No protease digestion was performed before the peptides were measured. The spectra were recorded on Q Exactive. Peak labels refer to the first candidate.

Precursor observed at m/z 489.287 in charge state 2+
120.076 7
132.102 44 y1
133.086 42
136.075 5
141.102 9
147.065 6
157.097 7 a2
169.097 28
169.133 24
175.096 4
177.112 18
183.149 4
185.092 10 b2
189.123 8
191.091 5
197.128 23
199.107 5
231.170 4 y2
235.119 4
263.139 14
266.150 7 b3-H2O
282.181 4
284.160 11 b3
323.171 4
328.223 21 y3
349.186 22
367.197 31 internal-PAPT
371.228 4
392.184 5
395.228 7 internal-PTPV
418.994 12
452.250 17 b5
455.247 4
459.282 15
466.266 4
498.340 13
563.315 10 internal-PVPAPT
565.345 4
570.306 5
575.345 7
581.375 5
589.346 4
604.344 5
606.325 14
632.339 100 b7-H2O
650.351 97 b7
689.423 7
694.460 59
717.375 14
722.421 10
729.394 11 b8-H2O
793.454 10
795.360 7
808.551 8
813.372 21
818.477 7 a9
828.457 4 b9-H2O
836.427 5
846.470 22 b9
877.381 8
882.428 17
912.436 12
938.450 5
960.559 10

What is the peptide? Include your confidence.
SPVPAPTPVL, probability 0.99

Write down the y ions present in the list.
y1, y2 and y3.

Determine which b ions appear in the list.
b2, b3, b5, b7 and b9.

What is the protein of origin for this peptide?
Helicase SRCAP (SRCAP, Q6ZRS2), residues 1646 to 1655.

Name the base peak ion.
m/z 632.339 represents b7-H2O, namely the first 7 residues (SPVPAPT), charge 1+ after loss of water.